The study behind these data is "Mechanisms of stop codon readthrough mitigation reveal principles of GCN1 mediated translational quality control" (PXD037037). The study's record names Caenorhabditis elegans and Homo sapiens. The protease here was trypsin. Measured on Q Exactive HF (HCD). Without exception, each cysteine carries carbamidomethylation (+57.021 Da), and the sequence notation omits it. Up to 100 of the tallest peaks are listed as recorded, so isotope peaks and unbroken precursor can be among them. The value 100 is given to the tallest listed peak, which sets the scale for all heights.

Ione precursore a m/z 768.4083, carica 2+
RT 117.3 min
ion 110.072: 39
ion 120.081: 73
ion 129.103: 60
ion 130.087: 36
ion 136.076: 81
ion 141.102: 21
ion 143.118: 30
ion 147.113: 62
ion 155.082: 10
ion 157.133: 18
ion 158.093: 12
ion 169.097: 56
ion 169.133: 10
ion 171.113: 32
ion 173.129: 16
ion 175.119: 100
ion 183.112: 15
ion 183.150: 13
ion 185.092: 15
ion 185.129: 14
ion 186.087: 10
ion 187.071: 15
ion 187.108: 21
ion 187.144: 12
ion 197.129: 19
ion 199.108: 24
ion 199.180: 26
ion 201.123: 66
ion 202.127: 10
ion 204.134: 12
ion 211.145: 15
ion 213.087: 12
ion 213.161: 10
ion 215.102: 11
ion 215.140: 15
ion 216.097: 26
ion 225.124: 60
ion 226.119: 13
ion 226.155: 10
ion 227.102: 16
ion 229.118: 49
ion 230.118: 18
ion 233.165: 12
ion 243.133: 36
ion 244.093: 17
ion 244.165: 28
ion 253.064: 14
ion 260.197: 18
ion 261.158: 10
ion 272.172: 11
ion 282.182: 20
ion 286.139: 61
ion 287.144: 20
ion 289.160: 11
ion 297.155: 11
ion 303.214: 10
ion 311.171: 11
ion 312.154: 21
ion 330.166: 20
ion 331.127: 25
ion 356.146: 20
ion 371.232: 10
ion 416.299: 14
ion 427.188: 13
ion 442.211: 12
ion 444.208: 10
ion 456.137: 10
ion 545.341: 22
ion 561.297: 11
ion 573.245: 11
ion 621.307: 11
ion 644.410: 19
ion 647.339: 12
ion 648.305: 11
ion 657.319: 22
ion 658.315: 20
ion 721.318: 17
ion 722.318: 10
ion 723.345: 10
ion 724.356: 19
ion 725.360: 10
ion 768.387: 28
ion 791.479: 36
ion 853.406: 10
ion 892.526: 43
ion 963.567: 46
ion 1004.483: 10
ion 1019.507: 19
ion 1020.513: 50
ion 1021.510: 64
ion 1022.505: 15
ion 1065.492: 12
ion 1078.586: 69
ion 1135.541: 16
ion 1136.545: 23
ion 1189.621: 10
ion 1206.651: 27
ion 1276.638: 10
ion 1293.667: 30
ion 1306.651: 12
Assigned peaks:
175.12 y1 +R
303.21 y2 +K
416.30 y3 +L
545.34 y4 +E
644.41 y5 +V
791.48 y6 +F
892.53 y7 +T
963.57 y8 +A
1078.59 y9 +D
1206.65 y10 +Q
1293.67 y11 +S
647.34 y11++
243.13 b2 +(ac)-SL
330.17 b3 +S
573.25 b5 +QD
158.09 y1-NH3
1189.62 y10-NH3
225.12 b2-H2O
312.15 b3-H2O
215.14 a2
331.13 internal SQD
371.23 internal ELK
444.21 internal LSQD
120.08 immonium F
Candidate: (ac)-SLSQDATFVELKR
Posterior probability: 99%
Runners-up: n/a
Modified residues: acetylation on the N-terminus | Calculated monoisotopic mass: 1534.7991 Da | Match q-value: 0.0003 | Protein's organism: Caenorhabditis elegans | Measured neutral mass: 1534.802 Da | Residues the ladder does not order: S1-L2